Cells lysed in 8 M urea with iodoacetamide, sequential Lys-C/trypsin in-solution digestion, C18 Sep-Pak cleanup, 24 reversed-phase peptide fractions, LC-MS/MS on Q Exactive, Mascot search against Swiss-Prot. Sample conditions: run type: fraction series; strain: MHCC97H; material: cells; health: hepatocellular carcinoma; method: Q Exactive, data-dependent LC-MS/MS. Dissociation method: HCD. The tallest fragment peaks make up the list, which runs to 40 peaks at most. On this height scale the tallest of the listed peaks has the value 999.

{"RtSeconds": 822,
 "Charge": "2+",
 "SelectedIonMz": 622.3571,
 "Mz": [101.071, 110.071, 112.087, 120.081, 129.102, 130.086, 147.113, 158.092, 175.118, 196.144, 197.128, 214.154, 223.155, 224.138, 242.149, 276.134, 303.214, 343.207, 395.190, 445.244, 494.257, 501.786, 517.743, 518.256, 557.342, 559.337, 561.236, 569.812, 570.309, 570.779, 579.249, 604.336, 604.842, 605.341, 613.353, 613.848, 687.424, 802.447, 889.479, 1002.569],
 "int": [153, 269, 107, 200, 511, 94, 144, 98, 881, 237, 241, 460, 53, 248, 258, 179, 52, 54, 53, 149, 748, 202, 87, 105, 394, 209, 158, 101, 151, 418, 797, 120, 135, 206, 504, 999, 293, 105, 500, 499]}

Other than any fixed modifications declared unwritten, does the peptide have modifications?
No, none to report.

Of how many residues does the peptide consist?
The peptide has 10 residues.

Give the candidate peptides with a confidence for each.
QLLSDKQQKR
Conf.: 0.99

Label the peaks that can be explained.
ion	m/z
a1	101.071
imm(R-NH3)	112.087
y1-NH3	158.092
y1	175.118
a2	214.154
b2-H2O	224.138
b2	242.149
y2	303.214
y7++	445.244
y8++	501.786
precursor-H2O++	613.353
precursor-NH3++	613.848
y5	687.424
y6	802.447
y7	889.479
y8	1002.569

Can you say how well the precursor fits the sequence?
Computed m/z 622.3595, giving -3.8 ppm error.

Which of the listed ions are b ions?
b2.